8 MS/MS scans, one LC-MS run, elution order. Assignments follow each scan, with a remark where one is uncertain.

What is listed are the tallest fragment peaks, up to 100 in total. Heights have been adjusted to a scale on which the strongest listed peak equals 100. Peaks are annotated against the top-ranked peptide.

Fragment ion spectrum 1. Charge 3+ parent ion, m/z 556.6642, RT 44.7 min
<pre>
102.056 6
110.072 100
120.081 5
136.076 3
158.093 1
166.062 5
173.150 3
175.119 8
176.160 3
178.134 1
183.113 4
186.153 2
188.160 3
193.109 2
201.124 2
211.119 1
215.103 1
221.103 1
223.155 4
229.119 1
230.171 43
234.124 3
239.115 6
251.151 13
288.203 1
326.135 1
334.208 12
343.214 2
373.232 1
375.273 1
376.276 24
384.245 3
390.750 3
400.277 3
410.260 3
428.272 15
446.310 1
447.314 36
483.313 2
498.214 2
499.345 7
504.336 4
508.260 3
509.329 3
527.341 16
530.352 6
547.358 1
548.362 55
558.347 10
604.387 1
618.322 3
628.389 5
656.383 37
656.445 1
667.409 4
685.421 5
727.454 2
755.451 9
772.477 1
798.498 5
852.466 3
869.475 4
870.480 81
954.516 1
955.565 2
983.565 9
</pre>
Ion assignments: 110.072 -> imm. H, 870.480 -> b6, 548.362 -> y3, 230.171 -> intact tag, 656.383 -> b4, 447.314 -> y2, 376.276 -> y1, 527.341 -> b3, 428.272 -> b2, 251.151 -> int. LH, 334.208 -> y4-H2O^2+, 983.565 -> b7, 755.451 -> b5, 499.345 -> a3, 239.115 -> int. HT, 530.352 -> y3-H2O, 102.056 -> imm. E, 685.421 -> y4, 628.389 -> a4, 798.498 -> y5, 667.409 -> y4-H2O, 183.113 -> int. TV-H2O, 223.155 -> int. LH-CO, 390.750 -> y5-H2O^2+, 400.277 -> a2, 852.466 -> b6-H2O, 509.329 -> b3-H2O, 410.260 -> b2-H2O, 727.454 -> a5, 955.565 -> a7, 343.214 -> y4^2+, 201.124 -> int. TV, 215.103 -> int. VD, 229.119 -> int. VE, 221.103 -> int. HT-H2O, 211.119 -> int. HT-CO
Sequences that fit: {"(tmt)-PTVEVDLHTAK(tmt)": "high, 99%"}
Formula: C69[13C]8H128N16[15N]2O22
Matched intensity: 87%
Termini: one end was not made by the enzyme

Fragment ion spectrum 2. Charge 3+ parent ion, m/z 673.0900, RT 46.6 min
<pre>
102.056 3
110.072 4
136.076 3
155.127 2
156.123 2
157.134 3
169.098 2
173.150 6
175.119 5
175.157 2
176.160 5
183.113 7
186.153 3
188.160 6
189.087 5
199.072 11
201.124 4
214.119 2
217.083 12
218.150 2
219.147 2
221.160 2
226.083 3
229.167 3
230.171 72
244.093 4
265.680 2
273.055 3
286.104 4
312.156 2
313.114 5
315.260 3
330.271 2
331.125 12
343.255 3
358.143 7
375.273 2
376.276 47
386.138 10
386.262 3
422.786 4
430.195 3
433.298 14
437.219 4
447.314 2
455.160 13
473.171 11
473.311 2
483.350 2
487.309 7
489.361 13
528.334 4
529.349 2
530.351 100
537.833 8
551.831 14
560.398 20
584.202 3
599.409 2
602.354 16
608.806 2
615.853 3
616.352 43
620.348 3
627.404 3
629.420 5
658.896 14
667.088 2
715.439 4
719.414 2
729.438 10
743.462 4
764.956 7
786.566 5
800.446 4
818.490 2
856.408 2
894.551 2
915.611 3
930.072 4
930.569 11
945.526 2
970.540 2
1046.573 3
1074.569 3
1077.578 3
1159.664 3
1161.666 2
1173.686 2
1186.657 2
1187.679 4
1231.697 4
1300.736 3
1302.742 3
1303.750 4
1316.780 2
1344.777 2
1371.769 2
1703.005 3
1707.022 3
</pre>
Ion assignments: 230.171 -> intact tag, 376.276 -> y1, 616.352 -> b6^2+, 560.398 -> y3, 551.831 -> b5^2+, 489.361 -> y2, 729.438 -> b8^2+, 764.956 -> b9^2+, 487.309 -> b4^2+, 786.566 -> y5, 1231.697 -> b6, 422.786 -> b3^2+, 1303.750 -> y9 isotope, 102.056 -> imm. E, 1302.742 -> y9, 915.611 -> y6, 1344.777 -> b7, 1316.780 -> a7, 1173.686 -> y8, 667.088 -> parent-H2O^3+, 330.271 -> a1
Sequences that fit: {"(tmt)-KK(tmt)EEEELIALK(tmt)": "low, 55%", "K(tmt)K(tmt)EEEELIALK(tmt)": "low, 40%"}

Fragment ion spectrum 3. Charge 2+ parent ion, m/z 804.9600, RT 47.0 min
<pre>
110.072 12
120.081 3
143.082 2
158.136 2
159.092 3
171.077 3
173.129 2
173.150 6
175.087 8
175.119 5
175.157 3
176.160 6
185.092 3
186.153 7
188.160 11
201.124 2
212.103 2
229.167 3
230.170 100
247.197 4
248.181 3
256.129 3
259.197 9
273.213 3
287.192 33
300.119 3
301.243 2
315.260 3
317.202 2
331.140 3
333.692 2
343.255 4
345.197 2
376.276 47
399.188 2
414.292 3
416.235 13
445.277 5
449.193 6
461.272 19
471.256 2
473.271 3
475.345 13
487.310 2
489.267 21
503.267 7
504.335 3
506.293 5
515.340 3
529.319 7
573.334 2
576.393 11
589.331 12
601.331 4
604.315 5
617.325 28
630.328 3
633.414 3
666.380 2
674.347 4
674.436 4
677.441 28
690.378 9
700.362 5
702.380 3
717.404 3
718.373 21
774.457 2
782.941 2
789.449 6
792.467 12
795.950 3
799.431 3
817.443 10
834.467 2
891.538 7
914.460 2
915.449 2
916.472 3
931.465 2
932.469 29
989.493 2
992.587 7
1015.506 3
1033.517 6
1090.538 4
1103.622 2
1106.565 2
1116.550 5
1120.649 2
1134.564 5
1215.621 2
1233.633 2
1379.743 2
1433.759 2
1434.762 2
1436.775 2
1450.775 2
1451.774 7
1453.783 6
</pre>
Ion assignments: 230.170 -> intact tag, 376.276 -> y1, 287.192 -> b1, 932.469 -> b6, 677.441 -> y4, 617.325 -> b3, 718.373 -> b4, 489.267 -> b2, 461.272 -> a2, 475.345 -> y2, 792.467 -> y5, 589.331 -> a3, 576.393 -> y3, 817.443 -> b5, 259.197 -> a1, 690.378 -> a4, 891.538 -> y6, 992.587 -> y7, 789.449 -> a5, 1033.517 -> b7, 1134.564 -> b8, 700.362 -> b4-H2O, 1116.550 -> b8-H2O, 331.140 -> int. W(ox)Q, 799.431 -> b5-H2O, 795.950 -> parent-H2O^2+, 1015.506 -> b7-H2O, 159.092 -> imm. W, 1106.565 -> a8, 173.129 -> int. TV-CO, 915.449 -> b6-NH3, 1103.622 -> y8-NH3, 774.457 -> y5-H2O, 471.256 -> b2-H2O, 1233.633 -> b9, 201.124 -> int. TV, 914.460 -> b6-H2O, 1120.649 -> y8, 1215.621 -> b9-H2O
Sequences that fit: {"(tmt)-GW(ox)QTVDTTVK(tmt)": "fairly high, 90%"}
Formula: C66[13C]8H119N15[15N]2O22
Matched intensity: 67%

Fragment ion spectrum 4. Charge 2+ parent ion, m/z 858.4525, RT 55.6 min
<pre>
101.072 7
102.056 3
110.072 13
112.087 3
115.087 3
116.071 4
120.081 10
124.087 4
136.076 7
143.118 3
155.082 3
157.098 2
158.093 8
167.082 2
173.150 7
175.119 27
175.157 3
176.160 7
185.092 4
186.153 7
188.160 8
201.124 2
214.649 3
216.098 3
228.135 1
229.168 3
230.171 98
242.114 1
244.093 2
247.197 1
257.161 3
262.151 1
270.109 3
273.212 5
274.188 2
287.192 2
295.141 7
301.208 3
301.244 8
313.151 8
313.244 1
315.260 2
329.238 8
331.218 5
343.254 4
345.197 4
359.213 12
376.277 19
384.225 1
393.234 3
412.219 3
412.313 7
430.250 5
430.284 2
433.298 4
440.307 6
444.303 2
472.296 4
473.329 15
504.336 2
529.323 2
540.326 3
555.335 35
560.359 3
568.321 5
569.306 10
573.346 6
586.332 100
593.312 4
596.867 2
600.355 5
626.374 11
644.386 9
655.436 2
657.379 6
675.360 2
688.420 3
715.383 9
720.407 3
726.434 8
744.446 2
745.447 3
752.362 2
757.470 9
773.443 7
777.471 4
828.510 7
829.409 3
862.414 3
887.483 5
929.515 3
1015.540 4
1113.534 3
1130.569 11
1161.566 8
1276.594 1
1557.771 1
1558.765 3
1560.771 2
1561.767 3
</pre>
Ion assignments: 586.332 -> y5, 230.171 -> intact tag, 555.335 -> b3, 175.119 -> y1, 1130.569 -> b8, 626.374 -> b4, 120.081 -> imm. F, 569.306 -> y5-NH3, 313.151 -> int. PSQ, 1161.566 -> y10, 158.093 -> y1-NH3, 773.443 -> b5, 412.313 -> a2, 101.072 -> imm. Q, 295.141 -> int. PSQ-H2O, 440.307 -> b2, 568.321 -> y5-H2O, 887.483 -> b6, 1015.540 -> b7, 412.219 -> int. PSQV, 257.161 -> y2-NH3, 1113.534 -> b8-NH3, 745.447 -> a5, 112.087 -> imm. R-NH3, 274.188 -> y2, 1276.594 -> y11
Sequences that fit: {"(tmt)-PLDAFNQDPSQVR": "high, 99%"}
Formula: C72[13C]4H119N20[15N]O24
Matched intensity: 55%

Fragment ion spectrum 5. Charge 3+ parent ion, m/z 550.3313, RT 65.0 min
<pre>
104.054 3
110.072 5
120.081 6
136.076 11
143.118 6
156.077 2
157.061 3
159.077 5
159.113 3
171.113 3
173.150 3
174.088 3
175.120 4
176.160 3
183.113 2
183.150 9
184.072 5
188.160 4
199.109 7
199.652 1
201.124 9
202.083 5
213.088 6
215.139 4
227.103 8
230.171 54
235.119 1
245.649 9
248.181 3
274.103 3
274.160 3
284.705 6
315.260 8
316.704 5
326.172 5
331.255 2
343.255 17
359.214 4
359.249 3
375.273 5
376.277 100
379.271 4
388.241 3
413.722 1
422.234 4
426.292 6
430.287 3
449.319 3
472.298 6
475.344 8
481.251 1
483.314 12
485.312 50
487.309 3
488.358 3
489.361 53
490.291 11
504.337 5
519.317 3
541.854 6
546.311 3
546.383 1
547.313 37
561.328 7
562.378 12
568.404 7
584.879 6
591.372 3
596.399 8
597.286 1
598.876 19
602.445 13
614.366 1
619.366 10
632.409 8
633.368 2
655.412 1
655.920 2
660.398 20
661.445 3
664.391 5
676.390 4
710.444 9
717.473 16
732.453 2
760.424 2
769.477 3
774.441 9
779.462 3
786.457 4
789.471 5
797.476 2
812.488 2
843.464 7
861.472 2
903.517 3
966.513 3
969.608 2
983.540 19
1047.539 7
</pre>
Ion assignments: 376.277 -> y1, 230.171 -> intact tag, 489.361 -> y2, 547.313 -> b3, 660.398 -> b4, 983.540 -> b8-CH4SO, 343.255 -> b1, 717.473 -> y4, 602.445 -> y3, 483.314 -> b3-CH4SO, 490.291 -> b2, 710.444 -> b5-CH4SO, 774.441 -> b5, 596.399 -> b4-CH4SO, 315.260 -> a1, 843.464 -> b6-H2O, 1047.539 -> b8, 426.292 -> b2-CH4SO, 274.103 -> int. SAD, 359.249 -> y1-NH3, 104.054 -> imm. M, 519.317 -> a3, 797.476 -> b6-CH4SO, 861.472 -> b6
Sequences that fit: {"(tmt)-LM(ox)GLNSADLLK(tmt)": "high, 99%"}
Formula: C67[13C]8H131N15[15N]2O21S
Matched intensity: 52%
Termini: one end was not made by the enzyme

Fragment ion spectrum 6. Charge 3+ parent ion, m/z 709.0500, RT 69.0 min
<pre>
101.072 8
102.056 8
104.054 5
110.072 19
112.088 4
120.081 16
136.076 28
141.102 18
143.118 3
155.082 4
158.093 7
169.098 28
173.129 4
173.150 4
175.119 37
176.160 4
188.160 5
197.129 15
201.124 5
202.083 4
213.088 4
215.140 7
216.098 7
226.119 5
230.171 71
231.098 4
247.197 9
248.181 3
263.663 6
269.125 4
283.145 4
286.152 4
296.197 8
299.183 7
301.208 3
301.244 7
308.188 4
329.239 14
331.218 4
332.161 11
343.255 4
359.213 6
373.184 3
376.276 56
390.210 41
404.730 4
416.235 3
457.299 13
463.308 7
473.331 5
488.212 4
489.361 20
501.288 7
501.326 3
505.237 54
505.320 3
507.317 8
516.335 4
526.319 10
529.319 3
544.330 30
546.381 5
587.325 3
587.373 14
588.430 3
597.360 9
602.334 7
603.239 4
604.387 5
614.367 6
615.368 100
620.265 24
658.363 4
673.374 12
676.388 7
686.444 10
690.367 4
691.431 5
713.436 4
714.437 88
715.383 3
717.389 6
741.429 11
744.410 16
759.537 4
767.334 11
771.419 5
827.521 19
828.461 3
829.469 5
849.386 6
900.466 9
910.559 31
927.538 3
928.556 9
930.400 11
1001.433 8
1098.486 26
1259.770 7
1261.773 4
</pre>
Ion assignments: 615.368 -> b4, 714.437 -> b5, 230.171 -> intact tag, 505.237 -> y4, 390.210 -> y3, 175.119 -> y1, 910.559 -> b7-H2O, 544.330 -> b3, 169.098 -> int. PA, 136.076 -> imm. Y, 1098.486 -> y9, 620.265 -> y5, 827.521 -> b6, 141.102 -> int. PA-CO, 120.081 -> imm. F, 197.129 -> int. VP, 329.239 -> b1, 587.373 -> a4, 457.299 -> b2, 332.161 -> int. PAY, 767.334 -> y6, 930.400 -> y7, 686.444 -> a5, 526.319 -> b3-H2O, 597.360 -> b4-H2O, 101.072 -> imm. Q, 1001.433 -> y8, 215.140 -> int. IT, 158.093 -> y1-NH3, 216.098 -> int. QS, 301.244 -> a1, 201.124 -> int. TV, 286.152 -> y2-NH3, 603.239 -> y5-NH3, 516.335 -> a3, 488.212 -> y4-NH3, 112.088 -> imm. R-NH3, 173.129 -> int. TV-CO, 373.184 -> y3-NH3
Sequences that fit: {"(tmt)-VQSAVITVPAYFN(deam)DSQR": "fairly high, 90%"}
Formula: C92[13C]4H150N23[15N]O30
Matched intensity: 66%

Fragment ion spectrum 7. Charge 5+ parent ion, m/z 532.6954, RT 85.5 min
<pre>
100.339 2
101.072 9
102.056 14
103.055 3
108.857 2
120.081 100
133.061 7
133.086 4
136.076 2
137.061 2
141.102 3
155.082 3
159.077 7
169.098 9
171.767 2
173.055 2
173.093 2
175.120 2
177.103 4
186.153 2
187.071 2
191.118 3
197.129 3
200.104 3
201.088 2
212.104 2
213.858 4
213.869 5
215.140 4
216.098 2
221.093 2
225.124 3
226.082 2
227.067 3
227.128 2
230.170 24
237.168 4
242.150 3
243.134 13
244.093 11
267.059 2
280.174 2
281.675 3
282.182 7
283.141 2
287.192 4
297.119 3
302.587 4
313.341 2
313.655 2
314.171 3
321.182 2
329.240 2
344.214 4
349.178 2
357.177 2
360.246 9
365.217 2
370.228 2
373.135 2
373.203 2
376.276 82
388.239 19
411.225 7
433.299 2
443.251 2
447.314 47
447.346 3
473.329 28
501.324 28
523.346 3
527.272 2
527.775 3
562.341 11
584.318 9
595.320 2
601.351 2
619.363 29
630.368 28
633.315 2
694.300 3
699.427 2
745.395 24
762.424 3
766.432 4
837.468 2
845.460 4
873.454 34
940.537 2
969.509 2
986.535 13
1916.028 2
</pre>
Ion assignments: 120.081 -> imm. F, 376.276 -> y1, 447.314 -> y2, 873.454 -> b6, 619.363 -> y4, 630.368 -> b4, 501.324 -> b3, 473.329 -> a3, 230.170 -> intact tag, 745.395 -> b5, 388.239 -> b2, 102.056 -> imm. E, 986.535 -> b7, 243.134 -> int. LE, 562.341 -> y3, 244.093 -> int. DQ, 169.098 -> int. PA, 101.072 -> imm. Q, 360.246 -> a2, 159.077 -> int. N(deam)A-CO, 282.182 -> int. PAL, 411.225 -> int. PALE, 287.192 -> b1, 845.460 -> a6, 215.140 -> int. TL, 766.432 -> y5, 314.171 -> int. ALE, 141.102 -> int. PA-CO, 225.124 -> int. LE-H2O, 281.675 -> y3^2+, 197.129 -> int. TL-H2O, 242.150 -> int. QI, 200.104 -> int. QA, 370.228 -> b2-H2O, 357.177 -> int. DQI, 601.351 -> y4-H2O, 201.088 -> int. EA, 837.468 -> y6, 969.509 -> b7-NH3, 212.104 -> int. NP, 187.071 -> int. N(deam)A, 373.135 -> int. EDQ, 216.098 -> int. DQ-CO, 173.055 -> int. GN(deam), 173.093 -> int. EA-CO, 283.141 -> int. ANP
Sequences that fit: {"(tmt)-GTLEDQIIQANPALEAFGN(deam)AK(tmt)": "high, 99%"}
Formula: C112[13C]8H193N27[15N]2O38
Matched intensity: 83%

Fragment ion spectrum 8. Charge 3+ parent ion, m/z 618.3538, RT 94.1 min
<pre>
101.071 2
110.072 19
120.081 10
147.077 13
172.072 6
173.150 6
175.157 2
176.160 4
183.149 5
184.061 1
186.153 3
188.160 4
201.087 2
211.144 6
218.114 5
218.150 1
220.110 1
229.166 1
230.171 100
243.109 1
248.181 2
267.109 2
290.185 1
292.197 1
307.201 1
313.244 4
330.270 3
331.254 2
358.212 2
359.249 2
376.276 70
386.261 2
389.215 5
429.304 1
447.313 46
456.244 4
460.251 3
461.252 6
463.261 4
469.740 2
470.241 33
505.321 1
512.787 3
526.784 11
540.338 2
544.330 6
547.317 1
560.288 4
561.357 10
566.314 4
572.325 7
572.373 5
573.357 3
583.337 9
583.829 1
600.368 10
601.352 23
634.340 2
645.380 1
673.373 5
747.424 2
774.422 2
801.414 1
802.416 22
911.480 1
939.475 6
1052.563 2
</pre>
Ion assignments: 230.171 -> intact tag, 470.241 -> b6^2+, 802.416 -> b5, 110.072 -> imm. H, 147.077 -> y1, 526.784 -> b7^2+, 120.081 -> imm. F, 939.475 -> b6, 673.373 -> b4, 218.114 -> y2, 560.288 -> b3, 201.087 -> y2-NH3, 358.212 -> int. PLF, 1052.563 -> b7, 101.071 -> imm. Q, 774.422 -> a5, 911.480 -> a6, 645.380 -> a4
Sequences that fit: {"(tmt)-DNTIEHLLPLFLAQ": "high, 99%"}
Formula: C83[13C]4H138N19[15N]O24
Matched intensity: 45%
Termini: one end was not made by the enzyme

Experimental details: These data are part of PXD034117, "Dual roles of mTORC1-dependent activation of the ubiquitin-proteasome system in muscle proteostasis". Taxonomy: Mus musculus. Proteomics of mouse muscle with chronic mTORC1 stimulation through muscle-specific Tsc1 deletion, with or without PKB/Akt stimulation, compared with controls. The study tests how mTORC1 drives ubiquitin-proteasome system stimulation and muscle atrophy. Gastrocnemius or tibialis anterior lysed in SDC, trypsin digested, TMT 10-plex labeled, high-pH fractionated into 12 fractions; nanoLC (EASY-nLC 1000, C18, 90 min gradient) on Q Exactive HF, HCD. Conditions of this sample: material: skeletal muscle. The protein sample was treated with trypsin for digestion. Run on Q Exactive HF.